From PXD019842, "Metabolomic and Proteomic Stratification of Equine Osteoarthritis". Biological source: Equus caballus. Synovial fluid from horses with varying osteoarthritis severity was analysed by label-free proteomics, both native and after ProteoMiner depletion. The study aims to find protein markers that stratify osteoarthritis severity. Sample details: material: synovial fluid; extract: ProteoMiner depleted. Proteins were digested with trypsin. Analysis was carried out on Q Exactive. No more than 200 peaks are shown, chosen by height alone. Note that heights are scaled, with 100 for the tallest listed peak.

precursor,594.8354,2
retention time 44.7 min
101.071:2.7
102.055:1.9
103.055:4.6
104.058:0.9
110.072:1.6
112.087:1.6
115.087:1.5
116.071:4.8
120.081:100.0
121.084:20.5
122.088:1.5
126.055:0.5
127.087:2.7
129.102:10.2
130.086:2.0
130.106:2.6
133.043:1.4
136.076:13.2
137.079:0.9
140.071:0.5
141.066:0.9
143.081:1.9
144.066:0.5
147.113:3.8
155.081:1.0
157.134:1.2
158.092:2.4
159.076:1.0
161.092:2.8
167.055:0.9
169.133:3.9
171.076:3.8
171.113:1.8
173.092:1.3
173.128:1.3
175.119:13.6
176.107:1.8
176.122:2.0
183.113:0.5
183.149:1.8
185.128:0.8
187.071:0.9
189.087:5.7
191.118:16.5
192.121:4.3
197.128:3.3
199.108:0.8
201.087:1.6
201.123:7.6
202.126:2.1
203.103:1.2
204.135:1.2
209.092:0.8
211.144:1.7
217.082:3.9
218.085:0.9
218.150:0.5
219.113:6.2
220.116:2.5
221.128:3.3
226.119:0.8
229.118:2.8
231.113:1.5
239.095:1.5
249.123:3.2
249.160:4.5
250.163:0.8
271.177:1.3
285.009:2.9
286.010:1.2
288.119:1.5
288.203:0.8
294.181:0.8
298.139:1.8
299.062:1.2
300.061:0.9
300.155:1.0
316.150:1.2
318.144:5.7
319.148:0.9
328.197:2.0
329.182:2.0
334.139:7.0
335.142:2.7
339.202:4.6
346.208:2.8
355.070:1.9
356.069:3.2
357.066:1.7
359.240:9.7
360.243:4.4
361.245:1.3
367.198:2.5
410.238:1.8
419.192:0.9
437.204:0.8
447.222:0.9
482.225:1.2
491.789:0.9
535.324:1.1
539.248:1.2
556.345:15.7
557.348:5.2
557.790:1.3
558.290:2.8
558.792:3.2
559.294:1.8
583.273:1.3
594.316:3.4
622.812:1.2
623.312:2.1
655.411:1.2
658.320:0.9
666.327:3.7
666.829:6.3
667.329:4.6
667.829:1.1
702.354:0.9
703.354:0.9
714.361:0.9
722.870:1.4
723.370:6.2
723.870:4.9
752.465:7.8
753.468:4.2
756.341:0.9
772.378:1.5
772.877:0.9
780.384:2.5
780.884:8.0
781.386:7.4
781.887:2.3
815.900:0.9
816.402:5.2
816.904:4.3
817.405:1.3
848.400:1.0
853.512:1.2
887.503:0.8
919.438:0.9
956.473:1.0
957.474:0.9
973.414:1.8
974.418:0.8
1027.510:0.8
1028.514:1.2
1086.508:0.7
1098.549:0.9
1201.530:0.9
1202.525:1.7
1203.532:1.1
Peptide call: STFTPVPIQAK
Certainty: almost certain
Other possibilities: nothing close
PTMs: none | Molecular formula: C55H89N13O16 | Precursor error: +1.0 ppm | Matched intensity: 48% | Bond coverage: 8 of 10 | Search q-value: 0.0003 | Peptide ends: one end was not made by the enzyme | Order not fixed by the main ion series: S1-T2, P7-I8
Peaks accounted for: 101.071 immonium Q, 120.081 immonium F, 121.084 immonium F 13C, 122.088 immonium F 13C2, 129.102 y1-H2O+, 130.086 y1-NH3+, 130.106 y1-H2O+ 13C, 147.113 y1+, 161.092 a2+, 169.133 int(PV-CO), 171.076 b2-H2O+, 171.113 int(TP-CO), 183.149 int(PI-CO), 189.087 b2+, 197.128 int(PV), 199.108 int(TP), 201.123 y2-NH3+, 202.126 y2-NH3+ 13C, 211.144 int(PI), 218.150 y2+, 221.128 int(TF-CO), 231.113 int(TF-H2O), 249.123 int(TF), 294.181 int(PVP), 318.144 b3-H2O+, 319.148 b3-H2O+ 13C, 328.197 y3-H2O+, 329.182 y3-NH3+, 339.202 int(PIQ), 346.208 y3+, 410.238 int(PIQA), 419.192 b4-H2O+, 437.204 b4+, 447.222 int(TFTP), 491.789 y9-H2O++, 535.324 int(PVPIQ), 556.345 y5+, 557.348 y5+ 13C, 655.411 y6+, 752.465 y7+, 753.468 y7+ 13C, 853.512 y8+